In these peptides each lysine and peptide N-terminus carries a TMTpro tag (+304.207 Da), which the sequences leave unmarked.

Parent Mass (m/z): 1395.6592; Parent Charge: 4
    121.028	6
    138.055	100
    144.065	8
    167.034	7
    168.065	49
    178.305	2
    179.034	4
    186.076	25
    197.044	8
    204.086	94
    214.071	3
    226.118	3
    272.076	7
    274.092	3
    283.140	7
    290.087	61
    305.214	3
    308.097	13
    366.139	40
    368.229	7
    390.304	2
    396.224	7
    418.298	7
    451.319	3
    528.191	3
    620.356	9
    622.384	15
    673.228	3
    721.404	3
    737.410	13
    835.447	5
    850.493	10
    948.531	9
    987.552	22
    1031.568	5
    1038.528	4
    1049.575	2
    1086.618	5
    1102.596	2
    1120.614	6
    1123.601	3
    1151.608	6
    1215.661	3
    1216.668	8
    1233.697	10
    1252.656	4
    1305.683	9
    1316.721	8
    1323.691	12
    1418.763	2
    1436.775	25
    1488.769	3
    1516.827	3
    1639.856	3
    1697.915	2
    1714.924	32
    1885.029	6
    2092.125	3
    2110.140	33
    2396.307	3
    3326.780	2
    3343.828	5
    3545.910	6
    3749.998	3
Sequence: no reliable match
Precursor neutral mass: 5578.608 Da

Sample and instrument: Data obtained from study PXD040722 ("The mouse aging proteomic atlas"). The material is from Mus musculus. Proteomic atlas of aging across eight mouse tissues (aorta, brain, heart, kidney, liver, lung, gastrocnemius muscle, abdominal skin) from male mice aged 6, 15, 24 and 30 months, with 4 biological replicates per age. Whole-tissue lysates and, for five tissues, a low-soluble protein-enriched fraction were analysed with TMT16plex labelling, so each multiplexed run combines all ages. Conditions of this sample: strain: C57BL/6J; genotype: wild type; mixed in run: ages 6, 15, 24 and 30 months. The peptides result from digestion with trypsin. What were the spectra measured on? Orbitrap Fusion Lumos.